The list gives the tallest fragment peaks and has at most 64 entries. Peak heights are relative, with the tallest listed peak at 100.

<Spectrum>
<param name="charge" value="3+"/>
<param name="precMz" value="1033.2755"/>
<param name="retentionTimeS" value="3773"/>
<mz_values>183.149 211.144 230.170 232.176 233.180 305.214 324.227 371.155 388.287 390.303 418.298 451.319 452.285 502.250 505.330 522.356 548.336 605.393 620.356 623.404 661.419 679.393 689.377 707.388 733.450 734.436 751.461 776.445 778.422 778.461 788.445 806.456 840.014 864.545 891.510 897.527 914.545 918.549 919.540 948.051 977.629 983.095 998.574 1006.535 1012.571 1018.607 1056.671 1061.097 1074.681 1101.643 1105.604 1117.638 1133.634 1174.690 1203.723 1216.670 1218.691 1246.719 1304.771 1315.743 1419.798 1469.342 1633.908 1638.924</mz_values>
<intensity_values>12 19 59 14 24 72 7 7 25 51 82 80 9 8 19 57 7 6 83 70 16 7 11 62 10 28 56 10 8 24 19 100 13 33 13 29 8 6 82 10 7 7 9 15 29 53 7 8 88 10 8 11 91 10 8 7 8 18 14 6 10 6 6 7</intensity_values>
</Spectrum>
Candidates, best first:
1. (tmtpro)-ISDSVLVDIK(tmtpro)DTEPLIQTAK(tmtpro) | 99%
Formula: C120[13C]21H240N26[15N]6O43
Mass error: -1.8 ppm
Intensity explained: 85%
Bonds covered: 19 of 19
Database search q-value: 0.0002
Source protein: T-complex protein 1 subunit epsilon (CCT5, P48643)
Protein's organism: Homo sapiens
Ions assigned: internal PL-CO (183.149) | internal PL (211.144) | intact tag (305.214) | internal PLI (324.227) | a1 (390.303) | b1 (418.298) | y1 (451.319) | internal PLIQ (452.285) | b2 (505.330) | y2 (522.356) | internal K(tmtpro)D (548.336) | y3-H2O (605.393) | b3 (620.356) | y3 (623.404) | internal DIK(tmtpro) (661.419) | a4 (679.393) | b4-H2O (689.377) | b4 (707.388) | y4-H2O (733.450) | y4-NH3 (734.436) | y4 (751.461) | internal DIK(tmtpro)D (776.445) | internal K(tmtpro)DTE (778.422) | a5 (778.461) | b5-H2O (788.445) | b5 (806.456) | b10++ (840.014) | y5 (864.545) | b11++ (897.527) | b6 (919.540) | b12++ (948.051) | y6 (977.629) | y12++ (983.095) | b13++ (1012.571) | b7 (1018.607) | y7-H2O (1056.671) | b14++ (1061.097) | y7 (1074.681) | b15++ (1117.638) | b8 (1133.634) | y8 (1203.723) | b9 (1246.719) | y9 (1304.771) | b19-NH3++ (1315.743) | y10 (1419.798)

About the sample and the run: The sample is from Homo sapiens. Sample details: strain: SK-N-BE(2)C; material: cells; medium: DMEM with 10% fetal bovine serum; mixed conditions: Regorafenib vs DMSO vehicle, DHODH shRNA knockdown vs LacZ control; fraction: fraction 7. Protein digestion was performed with trypsin. Instrument: Orbitrap Fusion Lumos, HCD.